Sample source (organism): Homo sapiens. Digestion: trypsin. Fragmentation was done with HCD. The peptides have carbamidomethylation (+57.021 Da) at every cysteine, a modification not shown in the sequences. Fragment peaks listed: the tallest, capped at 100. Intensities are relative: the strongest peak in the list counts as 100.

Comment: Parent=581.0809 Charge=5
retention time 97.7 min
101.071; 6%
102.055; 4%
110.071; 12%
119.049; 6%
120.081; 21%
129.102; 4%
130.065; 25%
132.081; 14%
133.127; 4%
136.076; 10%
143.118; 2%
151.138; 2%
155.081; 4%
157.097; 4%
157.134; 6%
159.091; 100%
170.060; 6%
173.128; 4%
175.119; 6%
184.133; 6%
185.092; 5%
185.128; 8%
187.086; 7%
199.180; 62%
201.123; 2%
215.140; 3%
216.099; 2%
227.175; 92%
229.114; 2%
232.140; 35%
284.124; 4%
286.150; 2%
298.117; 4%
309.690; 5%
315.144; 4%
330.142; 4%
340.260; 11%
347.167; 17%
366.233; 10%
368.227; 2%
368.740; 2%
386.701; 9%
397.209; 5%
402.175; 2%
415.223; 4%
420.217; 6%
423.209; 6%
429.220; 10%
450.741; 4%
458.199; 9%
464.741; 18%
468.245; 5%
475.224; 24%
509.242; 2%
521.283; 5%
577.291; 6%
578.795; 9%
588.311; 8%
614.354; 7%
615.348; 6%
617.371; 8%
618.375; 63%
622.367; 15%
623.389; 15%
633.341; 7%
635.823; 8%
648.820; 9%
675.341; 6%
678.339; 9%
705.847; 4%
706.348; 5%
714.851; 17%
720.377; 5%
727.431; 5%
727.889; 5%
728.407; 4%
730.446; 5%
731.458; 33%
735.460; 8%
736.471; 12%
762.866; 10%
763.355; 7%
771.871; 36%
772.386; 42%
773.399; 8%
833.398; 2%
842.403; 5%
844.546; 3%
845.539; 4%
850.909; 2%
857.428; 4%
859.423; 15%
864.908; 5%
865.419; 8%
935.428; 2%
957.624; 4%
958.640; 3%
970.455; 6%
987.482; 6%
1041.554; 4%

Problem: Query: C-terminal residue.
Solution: Arginine (R)

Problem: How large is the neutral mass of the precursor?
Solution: Computed: 2900.368 Da. Method: (m/z − 1.00728) × 5.

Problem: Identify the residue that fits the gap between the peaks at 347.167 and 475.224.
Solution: The interval measures 128.057 and matches glutamine (Q), residue mass 128.059.

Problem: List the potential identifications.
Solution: ERHPISHAIDGTNNWWQSPSIQN[Deamidated]GR (prob. 99%)

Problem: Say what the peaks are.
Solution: 175.119: y1, 232.140: y2, 347.167: y3, 475.224: y4, 588.311: y5, 675.341: y6, 772.386: y7, 386.701: y7²⁺, 859.423: y8, 987.482: y9, 286.150: b2, 423.209: b3, 633.341: b5, 720.377: b6, 857.428: b7, 429.220: b7²⁺, 464.741: b8²⁺, 1041.554: b9, 521.283: b9²⁺, 578.795: b10²⁺, 714.851: b13²⁺, 771.871: b14²⁺, 864.908: b15²⁺, 330.142: y3-NH3, 458.199: y4-NH3, 842.403: y8-NH3, 970.455: y9-NH3, 420.217: b7-H2O²⁺, 648.820: b12-H2O²⁺, 705.847: b13-H2O²⁺, 762.866: b14-H2O²⁺, 763.355: b14-NH3²⁺, 102.055: a1, 157.097: int(SP-CO), 157.134: int(AI-CO), 173.128: int(IS-CO), 185.092: int(SP), 185.128: int(AI), 201.123: int(IS), 216.099: int(TN), 315.144: int(WQ), 402.175: int(WQS), 101.071: Imm-Q, 110.071: Imm-H, 159.091: Imm-W, 706.348: b13-H2O²⁺ isotope

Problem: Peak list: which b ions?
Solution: b2, b3, b5, b6, b7, b8, b9, b10, b13, b14 and b15.